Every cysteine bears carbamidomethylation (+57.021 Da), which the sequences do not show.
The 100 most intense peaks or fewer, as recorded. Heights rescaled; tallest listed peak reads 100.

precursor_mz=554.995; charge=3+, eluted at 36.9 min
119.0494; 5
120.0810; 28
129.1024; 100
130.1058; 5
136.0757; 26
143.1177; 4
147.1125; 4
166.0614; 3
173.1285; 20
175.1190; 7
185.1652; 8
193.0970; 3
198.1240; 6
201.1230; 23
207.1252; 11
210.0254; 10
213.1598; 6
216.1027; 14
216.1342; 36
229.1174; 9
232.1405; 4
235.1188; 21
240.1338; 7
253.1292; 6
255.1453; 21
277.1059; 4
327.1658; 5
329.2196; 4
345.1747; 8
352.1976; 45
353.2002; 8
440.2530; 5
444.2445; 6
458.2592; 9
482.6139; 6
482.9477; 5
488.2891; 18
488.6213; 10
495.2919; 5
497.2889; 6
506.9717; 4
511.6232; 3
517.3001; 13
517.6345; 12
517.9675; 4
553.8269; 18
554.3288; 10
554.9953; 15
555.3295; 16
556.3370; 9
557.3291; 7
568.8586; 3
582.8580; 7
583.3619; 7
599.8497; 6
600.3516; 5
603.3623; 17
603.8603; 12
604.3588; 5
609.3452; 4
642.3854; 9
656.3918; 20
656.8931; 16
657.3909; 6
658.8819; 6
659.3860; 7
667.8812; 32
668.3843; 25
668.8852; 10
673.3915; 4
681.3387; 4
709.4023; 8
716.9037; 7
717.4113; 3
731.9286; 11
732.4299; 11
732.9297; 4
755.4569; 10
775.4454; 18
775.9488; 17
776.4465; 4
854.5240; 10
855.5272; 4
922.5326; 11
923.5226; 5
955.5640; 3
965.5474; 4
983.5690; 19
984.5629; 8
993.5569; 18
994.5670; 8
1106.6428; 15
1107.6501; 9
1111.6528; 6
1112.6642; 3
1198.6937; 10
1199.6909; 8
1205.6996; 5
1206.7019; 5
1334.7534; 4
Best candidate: ISKEVLAGRPLFPHV [almost certain]
PTMs: none | Molecular formula: C78H127N21O19 | Theoretical neutral mass: 1661.9617 Da | Bonds covered: 11 of 14 | Protein match: Heterogeneous nuclear ribonucleoprotein U (HNRNPU, Q00839) | Measured neutral mass: 1661.963 Da | Specificity: one end was not made by the enzyme
Assigned peaks: y2 (255.15) | y3 (352.20) | y6 (709.40) | y8 (922.53) | y9 (993.56) | y9 2+ (497.29) | y10 (1106.64) | y11 (1205.70) | y11 2+ (603.36) | y12 (1334.75) | y12 2+ (667.88) | y13 2+ (731.93) | y13 3+ (488.29) | y14 2+ (775.45) | y14 3+ (517.30) | b2 (201.12) | b3 (329.22) | b4 (458.26) | b5 (557.33) | b11 2+ (582.86) | b12 2+ (656.39) | y12-H2O 2+ (658.88) | b4-H2O (440.25) | a2 (173.13) | precursor 3+ (555.00) | internal-SKE-H2O (327.17) | internal-SKE (345.17) | internal-SKEV (444.24) | imm F (120.08) | y3 isotope (353.20) | y13 3+ isotope (488.62) | y14 3+ isotope (517.63) | y14 3+ 2nd isotope (517.97) | precursor 3+ isotope (555.33) | b11 2+ isotope (583.36) | y11 2+ isotope (603.86) | y11 2+ 2nd isotope (604.36) | b12 2+ isotope (656.89) | b12 2+ 2nd isotope (657.39) | y12-H2O 2+ isotope (659.39) | y12 2+ isotope (668.38) | y12 2+ 2nd isotope (668.89) | y13 2+ isotope (732.43) | y13 2+ 2nd isotope (732.93) | y14 2+ isotope (775.95) | y14 2+ 2nd isotope (776.45) | y9 isotope (994.57) | y10 isotope (1107.65) | y11 isotope (1206.70)

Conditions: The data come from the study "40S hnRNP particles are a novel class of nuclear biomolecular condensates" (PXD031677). Biological source: Homo sapiens. Cleavage enzyme: trypsin.